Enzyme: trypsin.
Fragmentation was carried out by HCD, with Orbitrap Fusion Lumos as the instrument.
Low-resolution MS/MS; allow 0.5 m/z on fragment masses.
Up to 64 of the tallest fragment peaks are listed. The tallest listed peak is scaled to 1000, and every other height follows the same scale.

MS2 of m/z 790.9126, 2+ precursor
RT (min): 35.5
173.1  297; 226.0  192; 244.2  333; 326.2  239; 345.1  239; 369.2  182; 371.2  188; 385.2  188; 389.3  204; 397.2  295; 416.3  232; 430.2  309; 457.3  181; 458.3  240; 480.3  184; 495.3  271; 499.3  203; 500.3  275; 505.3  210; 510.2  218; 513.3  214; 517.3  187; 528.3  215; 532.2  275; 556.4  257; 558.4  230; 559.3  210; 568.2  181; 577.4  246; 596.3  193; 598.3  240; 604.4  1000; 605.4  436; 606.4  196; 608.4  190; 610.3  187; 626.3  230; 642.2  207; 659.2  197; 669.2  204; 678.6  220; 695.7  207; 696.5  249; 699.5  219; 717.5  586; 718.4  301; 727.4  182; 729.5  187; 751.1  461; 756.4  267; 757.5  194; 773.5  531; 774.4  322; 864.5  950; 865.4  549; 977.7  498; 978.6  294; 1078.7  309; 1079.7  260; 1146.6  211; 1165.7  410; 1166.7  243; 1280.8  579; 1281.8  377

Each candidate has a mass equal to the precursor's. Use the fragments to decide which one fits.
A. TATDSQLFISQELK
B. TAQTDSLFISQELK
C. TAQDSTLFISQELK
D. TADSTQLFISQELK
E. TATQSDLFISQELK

C

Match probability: 99%
Assignments:
173.1: b2
389.3: y3
416.3: b4
499.3: y4-18
500.3: y4-17
517.3: y4
604.4: y5
605.4: y5 isotope
699.5: y6-18 or b7-18
717.5: y6 or b7
864.5: y7
865.4: y7 isotope
977.7: y8
978.6: y8 isotope
1078.7: y9
1079.7: y9 isotope
1165.7: y10
1166.7: y10 isotope
1280.8: y11
1281.8: y11 isotope